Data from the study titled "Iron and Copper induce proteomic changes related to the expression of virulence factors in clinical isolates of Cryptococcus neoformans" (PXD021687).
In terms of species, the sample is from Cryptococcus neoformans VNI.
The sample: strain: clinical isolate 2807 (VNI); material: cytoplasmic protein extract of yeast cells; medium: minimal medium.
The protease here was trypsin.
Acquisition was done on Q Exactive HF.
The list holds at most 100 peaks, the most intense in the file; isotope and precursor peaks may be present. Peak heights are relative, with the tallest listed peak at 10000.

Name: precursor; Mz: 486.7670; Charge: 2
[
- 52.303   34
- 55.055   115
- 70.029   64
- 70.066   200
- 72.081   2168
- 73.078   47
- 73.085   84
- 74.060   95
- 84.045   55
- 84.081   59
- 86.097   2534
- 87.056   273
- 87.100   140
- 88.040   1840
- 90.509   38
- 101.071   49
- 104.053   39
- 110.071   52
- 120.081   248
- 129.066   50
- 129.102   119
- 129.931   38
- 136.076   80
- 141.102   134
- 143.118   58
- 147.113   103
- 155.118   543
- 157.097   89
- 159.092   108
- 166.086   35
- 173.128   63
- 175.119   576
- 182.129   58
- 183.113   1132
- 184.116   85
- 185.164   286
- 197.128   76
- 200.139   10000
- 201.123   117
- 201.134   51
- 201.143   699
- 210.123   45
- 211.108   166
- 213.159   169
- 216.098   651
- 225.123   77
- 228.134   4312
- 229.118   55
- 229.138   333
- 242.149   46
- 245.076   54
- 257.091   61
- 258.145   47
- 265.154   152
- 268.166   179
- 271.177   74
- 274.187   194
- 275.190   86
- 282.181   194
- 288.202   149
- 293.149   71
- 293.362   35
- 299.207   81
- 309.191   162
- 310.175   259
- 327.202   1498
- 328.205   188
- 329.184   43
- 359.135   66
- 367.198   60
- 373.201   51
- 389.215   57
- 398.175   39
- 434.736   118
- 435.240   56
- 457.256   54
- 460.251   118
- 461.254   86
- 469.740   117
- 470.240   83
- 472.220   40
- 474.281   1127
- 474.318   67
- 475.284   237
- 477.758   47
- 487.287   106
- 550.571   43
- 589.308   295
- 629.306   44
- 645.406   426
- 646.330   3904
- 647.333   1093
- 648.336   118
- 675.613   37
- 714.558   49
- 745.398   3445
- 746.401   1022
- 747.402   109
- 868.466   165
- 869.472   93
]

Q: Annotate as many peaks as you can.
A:
200.139,a2+
228.134,b2+
646.330,y5+
745.398,y6+
86.097,imm L/I
72.081,imm V
88.040,imm D
327.202,b3+
474.281,y3+
647.333,y5+ iso1
746.401,y6+ iso1
201.143,a2+ iso1
175.119,y1+
229.138,b2+ iso1
589.308,y4+
185.164,int(LV-CO)
87.056,a1+
310.175,b3-NH3+
475.284,y3+ iso1
328.205,b3+ iso1
213.159,int(LV)
211.108,b2-NH3+
309.191,b3-H2O+
288.202,y2+
87.100,imm L/I iso1
129.102,int(VG-CO)
648.336,y5+ iso2
747.402,y6+ iso2
159.092,imm W
157.097,int(VG)
73.085,imm V iso1
299.207,a3+
271.177,y2-NH3+
359.135,int(GDW)
367.198,b4-NH3+
457.256,y3-NH3+
373.201,y6++
477.758,p-H2O++
210.123,b2-H2O+
629.306,y5-NH3+
472.220,int(GDWL)

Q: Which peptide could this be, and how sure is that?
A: NLVGDWLR 0.99